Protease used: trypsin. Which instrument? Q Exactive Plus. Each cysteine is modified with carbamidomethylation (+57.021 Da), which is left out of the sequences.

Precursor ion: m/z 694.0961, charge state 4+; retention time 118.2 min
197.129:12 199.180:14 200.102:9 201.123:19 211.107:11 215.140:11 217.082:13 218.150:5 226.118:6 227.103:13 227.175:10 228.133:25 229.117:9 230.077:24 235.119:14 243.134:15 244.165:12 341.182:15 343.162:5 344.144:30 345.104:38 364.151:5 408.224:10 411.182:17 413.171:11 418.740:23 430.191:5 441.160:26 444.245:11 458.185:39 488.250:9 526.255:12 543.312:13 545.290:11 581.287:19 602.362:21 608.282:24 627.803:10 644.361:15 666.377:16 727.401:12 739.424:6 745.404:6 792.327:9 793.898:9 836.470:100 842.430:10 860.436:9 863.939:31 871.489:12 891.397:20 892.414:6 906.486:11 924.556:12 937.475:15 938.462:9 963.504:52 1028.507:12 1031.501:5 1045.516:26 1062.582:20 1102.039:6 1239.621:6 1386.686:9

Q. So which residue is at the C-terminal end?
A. Lysine (K).

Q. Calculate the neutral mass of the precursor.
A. 2772.355 Da; that is (m/z − 1.00728) times 4.

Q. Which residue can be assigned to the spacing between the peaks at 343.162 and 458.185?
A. gap=115.023; residue=aspartate (D); residue mass=115.027

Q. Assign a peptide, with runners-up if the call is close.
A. INDDLISEFPDKFGSCVPHTTRPK (confidence 0.99)

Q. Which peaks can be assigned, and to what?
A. {"211.107": "b2-17", "228.133": "b2", "244.165": "y2", "341.182": "int(PDK)", "343.162": "b3", "344.144": "int(DDL)", "345.104": "int(NDD)", "364.151": "int(SEF)", "418.740": "y7^2", "430.191": "a4", "441.160": "b4-17", "458.185": "b4", "488.250": "int(FPDK)", "602.362": "y5", "739.424": "y6", "836.470": "y7", "863.939": "y15^2", "937.475": "y16^2", "1045.516": "y18^2", "1102.039": "y19^2", "1239.621": "y11", "1386.686": "y12"}